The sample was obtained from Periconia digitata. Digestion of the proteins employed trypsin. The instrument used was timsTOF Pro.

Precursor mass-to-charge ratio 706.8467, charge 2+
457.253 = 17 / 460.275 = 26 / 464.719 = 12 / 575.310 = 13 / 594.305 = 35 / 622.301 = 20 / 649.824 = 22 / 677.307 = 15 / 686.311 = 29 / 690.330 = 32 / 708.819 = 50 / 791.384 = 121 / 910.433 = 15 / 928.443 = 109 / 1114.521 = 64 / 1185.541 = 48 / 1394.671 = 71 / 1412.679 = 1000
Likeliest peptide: GGLAWHTDDATLR
How sure: 0.99
Elemental formula: C61H93N19O20
Theoretical neutral mass: 1411.6844 Da
Mass error: -3.9 ppm
Intensity explained: 86%
Cleavages seen: 7 of 12
Protein's organism: Periconia digitata
Measured neutral mass: 1411.679 Da
Termini: one end was not made by the enzyme
Order not shown by the fragments: D9-R13
Assignments: 464.72: y8^2, 575.31: y5, 622.30: b6, 649.82: y11^2, 690.33: y6, 791.38: y7, 910.43: y8-H2O, 928.44: y8, 1114.52: y9, 1185.54: y10, 1412.68: parent